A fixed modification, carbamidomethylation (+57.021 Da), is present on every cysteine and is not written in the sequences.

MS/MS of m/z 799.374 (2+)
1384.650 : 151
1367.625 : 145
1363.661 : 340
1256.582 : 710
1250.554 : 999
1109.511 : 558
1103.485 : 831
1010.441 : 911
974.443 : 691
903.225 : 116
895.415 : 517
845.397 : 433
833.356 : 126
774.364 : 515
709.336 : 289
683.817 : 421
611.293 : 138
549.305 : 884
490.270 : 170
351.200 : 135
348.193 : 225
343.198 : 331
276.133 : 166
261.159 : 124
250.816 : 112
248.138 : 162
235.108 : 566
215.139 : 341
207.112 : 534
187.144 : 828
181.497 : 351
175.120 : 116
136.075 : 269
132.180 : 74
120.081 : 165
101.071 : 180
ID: AYLFEEAYCLYR
Confidence: confident
Could also be: none
Formula: C75H104N16O21S | Share of listed intensity explained: 41% | Bonds covered: 8 of 11 | Species: Toxoplasma gondii | Neutral mass: 1596.733 Da | Residues whose order the peaks leave open: A1-Y2, C9-Y11
Fragment ions: 175.120: y1+, 611.293: y4+, 774.364: y5+, 845.397: y6+, 974.443: y7+, 1103.485: y8+, 1250.554: y9+, 235.108: b2+, 348.193: b3+, 207.112: a2+, 261.159: LF internal, 120.081: imm F, 136.075: imm Y
Probable co-eluting peptide: TIQFVDWCPTGFK/2 at m/z 799.89, with 215.139: b2+, 343.198: b3+, 490.270: b4+, 549.305: y5+, 709.336: y6+, 895.415: y7+, 1010.441: y8+, 1109.511: y9+, 1256.582: y10+

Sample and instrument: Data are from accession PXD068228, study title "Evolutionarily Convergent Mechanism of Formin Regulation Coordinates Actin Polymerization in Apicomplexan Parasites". The sample was prepared from Toxoplasma gondii ME49. Sample conditions: strain: ME49; extract: in-gel tryptic digest. Peptides were produced with trypsin as the protease. The spectra were recorded on Orbitrap Eclipse.